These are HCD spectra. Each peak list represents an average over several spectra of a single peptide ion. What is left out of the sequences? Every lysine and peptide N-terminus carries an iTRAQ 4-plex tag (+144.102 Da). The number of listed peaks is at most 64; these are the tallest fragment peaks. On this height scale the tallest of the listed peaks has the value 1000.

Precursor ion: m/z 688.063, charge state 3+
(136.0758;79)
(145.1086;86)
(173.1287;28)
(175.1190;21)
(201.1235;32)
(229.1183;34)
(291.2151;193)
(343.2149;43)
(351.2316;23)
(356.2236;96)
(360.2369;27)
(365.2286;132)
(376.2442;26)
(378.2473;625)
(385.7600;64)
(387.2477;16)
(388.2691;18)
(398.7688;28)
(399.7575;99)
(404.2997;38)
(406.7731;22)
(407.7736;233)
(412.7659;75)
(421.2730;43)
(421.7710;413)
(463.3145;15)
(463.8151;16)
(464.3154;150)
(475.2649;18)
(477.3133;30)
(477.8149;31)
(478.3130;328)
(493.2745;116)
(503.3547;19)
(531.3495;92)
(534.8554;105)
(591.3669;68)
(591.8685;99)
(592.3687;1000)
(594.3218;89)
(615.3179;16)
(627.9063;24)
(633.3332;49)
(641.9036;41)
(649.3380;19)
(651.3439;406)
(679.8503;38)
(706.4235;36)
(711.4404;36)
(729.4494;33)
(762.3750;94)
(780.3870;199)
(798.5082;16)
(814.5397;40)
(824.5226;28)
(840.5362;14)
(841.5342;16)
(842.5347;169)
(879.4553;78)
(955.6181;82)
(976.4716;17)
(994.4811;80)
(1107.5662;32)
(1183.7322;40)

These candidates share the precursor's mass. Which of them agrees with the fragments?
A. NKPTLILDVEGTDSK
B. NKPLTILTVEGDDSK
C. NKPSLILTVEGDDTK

Answer: A
Matched fragment ions of the b and y series: 21 for A, 11 for B and 3 for C.

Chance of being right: 99%
Identified fragments: whole tag at 145.1086, LD-CO internal at 201.1235, LD internal at 229.1183, y1+ at 291.2151, b4-H2O++ at 356.2236, y2-H2O+ at 360.2369, b4++ at 365.2286, y2+ at 378.2473, b5-H2O++ at 412.7659, b5++ at 421.7710, y3-H2O+ at 475.2649, b6++ at 478.3130, y3+ at 493.2745, a2+ at 503.3547, b2+ at 531.3495, b7++ at 534.8554, b8++ at 592.3687, y4+ at 594.3218, y5-H2O+ at 633.3332, b9++ at 641.9036, y5+ at 651.3439, b10++ at 706.4235, b4-H2O+ at 711.4404, b4+ at 729.4494, y6-H2O+ at 762.3750, y6+ at 780.3870, a5+ at 814.5397, b5-H2O+ at 824.5226, b5+ at 842.5347, y7+ at 879.4553, b6+ at 955.6181, y8-H2O+ at 976.4716, y8+ at 994.4811, y9+ at 1107.5662, b8+ at 1183.7322